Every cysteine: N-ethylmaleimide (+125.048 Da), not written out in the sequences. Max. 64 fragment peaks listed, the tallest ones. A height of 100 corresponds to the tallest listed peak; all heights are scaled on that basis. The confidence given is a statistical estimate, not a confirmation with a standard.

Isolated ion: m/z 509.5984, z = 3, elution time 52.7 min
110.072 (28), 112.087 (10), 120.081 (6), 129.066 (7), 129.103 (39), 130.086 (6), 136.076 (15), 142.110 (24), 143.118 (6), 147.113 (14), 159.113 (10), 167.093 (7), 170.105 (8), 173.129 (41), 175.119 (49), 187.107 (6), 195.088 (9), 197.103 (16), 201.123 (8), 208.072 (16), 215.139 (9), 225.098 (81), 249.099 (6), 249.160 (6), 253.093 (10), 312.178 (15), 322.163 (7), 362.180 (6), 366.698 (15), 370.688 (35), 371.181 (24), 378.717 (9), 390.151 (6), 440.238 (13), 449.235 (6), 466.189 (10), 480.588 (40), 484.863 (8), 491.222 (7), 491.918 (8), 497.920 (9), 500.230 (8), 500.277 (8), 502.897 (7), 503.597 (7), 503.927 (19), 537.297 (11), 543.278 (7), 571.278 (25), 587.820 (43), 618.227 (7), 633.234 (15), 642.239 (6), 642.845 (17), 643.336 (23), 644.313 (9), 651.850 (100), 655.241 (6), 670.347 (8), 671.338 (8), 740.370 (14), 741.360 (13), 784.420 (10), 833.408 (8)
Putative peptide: SHQTLLDRYHTR
Estimated confidence: 0.90
Mods: none; Chemical formula: C65H103N23O20; Calculated monoisotopic mass: 1525.7750 Da; Matched intensity: 47%; Cleavages seen: 6 of 11; Observed mass: 1525.773 Da
Peaks accounted for:
110.072 28 imm H
112.087 10 imm R-NH3
120.081 6 none
129.066 7 none
129.103 39 none
130.086 6 none
136.076 15 imm Y
142.110 24 none
143.118 6 none
147.113 14 none
159.113 10 none
167.093 7 none
170.105 8 none
173.129 41 none
175.119 49 y1
187.107 6 none
195.088 9 none
197.103 16 a2
201.123 8 none
208.072 16 none
215.139 9 internal TL
225.098 81 b2
249.099 6 none
249.160 6 none
253.093 10 none
312.178 15 none
322.163 7 none
362.180 6 none
366.698 15 y5++
370.688 35 none
371.181 24 none
378.717 9 none
390.151 6 none
440.238 13 none
449.235 6 none
466.189 10 none
480.588 40 y11+++
484.863 8 none
491.222 7 none
491.918 8 none
497.920 9 none
500.230 8 none
500.277 8 none
502.897 7 none
503.597 7 prec-H2O+++
503.927 19 prec-NH3+++
537.297 11 y8++
543.278 7 none
571.278 25 none
587.820 43 y9++
618.227 7 none
633.234 15 none
642.239 6 none
642.845 17 y10-H2O++
643.336 23 y10-NH3++
644.313 9 none
651.850 100 y10++
655.241 6 none
670.347 8 none
671.338 8 none
740.370 14 none
741.360 13 none
784.420 10 none
833.408 8 none

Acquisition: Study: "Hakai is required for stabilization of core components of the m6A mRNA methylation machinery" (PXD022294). organism=Drosophila melanogaster. Experimental condition: strain: S2R+; material: cells; genotype: control knockdown (lacZ dsRNA). Digestion of the proteins employed trypsin. The instrument in this experiment was Q Exactive Plus; ions were fragmented by HCD.